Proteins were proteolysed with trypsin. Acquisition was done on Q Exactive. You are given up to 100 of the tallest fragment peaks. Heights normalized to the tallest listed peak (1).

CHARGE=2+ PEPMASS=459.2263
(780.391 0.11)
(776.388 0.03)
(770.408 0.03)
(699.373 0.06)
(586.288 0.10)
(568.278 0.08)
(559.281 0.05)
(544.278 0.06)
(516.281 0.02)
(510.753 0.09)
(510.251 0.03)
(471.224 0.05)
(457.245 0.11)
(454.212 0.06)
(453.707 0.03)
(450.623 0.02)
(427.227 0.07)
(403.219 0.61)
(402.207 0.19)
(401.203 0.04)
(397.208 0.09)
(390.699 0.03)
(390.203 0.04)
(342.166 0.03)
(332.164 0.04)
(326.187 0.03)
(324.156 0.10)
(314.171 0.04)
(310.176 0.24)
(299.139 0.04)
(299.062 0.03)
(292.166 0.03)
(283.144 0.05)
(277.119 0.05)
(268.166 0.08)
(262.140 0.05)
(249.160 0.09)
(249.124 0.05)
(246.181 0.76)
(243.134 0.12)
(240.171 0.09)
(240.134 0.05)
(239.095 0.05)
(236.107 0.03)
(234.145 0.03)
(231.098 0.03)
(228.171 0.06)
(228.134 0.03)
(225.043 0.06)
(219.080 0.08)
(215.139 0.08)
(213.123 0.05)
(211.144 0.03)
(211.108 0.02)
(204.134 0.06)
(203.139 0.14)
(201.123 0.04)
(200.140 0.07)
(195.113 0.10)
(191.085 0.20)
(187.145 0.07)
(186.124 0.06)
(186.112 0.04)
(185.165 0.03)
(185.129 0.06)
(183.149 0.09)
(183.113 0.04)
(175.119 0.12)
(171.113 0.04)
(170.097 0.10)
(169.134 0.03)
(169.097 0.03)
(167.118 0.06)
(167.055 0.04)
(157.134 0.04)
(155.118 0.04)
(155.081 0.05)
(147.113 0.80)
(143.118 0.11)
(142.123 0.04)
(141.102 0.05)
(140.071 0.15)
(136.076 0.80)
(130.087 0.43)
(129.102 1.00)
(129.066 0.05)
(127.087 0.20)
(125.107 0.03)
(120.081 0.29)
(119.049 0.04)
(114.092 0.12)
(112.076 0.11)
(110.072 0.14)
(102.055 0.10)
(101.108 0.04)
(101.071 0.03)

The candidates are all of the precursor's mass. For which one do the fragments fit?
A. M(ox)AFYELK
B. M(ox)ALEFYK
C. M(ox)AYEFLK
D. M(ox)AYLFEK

B, M(ox)ALEFYK.

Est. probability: 99%
Labelled peaks:
Imm-K: 101.108
Imm-E: 102.055
Imm-F: 120.081
y_1-H2O: 129.102
y_1-NH3: 130.087
Imm-Y: 136.076
y_1: 147.113
b_2-CH4SO: 155.081
a_2: 191.085
b_2: 219.080
b_3-CH4SO: 268.166
y_2-H2O: 292.166
y_2: 310.176
int(ALE): 314.171
b_3: 332.164
int(LEF): 390.203
b_4-CH4SO: 397.208
precursor-CH4SO++: 427.227
y_3: 457.245
b_5-CH4SO: 544.278
y_4-H2O: 568.278
y_4: 586.288
y_5: 699.373
y_6: 770.408